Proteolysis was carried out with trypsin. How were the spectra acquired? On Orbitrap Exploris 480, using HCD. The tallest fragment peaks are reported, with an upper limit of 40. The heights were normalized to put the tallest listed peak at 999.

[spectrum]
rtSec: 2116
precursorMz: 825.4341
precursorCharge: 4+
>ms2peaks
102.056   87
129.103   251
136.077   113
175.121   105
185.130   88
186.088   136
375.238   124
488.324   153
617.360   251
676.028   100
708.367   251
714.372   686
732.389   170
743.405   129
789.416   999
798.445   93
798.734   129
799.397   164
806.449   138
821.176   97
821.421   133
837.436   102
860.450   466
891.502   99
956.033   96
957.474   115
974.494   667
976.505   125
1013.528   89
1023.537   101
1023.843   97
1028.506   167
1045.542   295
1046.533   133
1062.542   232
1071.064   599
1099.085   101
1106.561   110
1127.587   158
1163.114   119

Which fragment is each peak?
mz,ion
175.121,y1
375.238,y3
488.324,y4
617.360,y5
732.389,y6
789.416,y7
860.450,y8
974.494,y9
1045.542,y10
806.449,b13++
891.502,b15++
956.033,b16++
1013.528,b17++
676.028,b17+++
1071.064,b18++
714.372,b18+++
1127.587,b19++
1163.114,b20++
837.436,b22+++
957.474,y9-NH3
1028.506,y10-NH3
1106.561,y21-H2O++
1062.542,b18-NH3++
821.176,p-NH3++++
185.130,LA internal
186.088,AN internal
102.056,E immonium
821.421,p-NH3++++ 13C

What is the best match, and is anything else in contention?
QLDRLKWETAKELGLEDDLANAGDELTVR
Reliability: 99%

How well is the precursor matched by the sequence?
m/z calculated: 825.4283. Resulting error: +7.0 ppm.

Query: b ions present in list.
b13, b15, b16, b17, b18, b19, b20 and b22.

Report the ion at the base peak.
At m/z 789.416 the ion is y7, which denotes the last 7 residues (GDELTVR), charge 1+.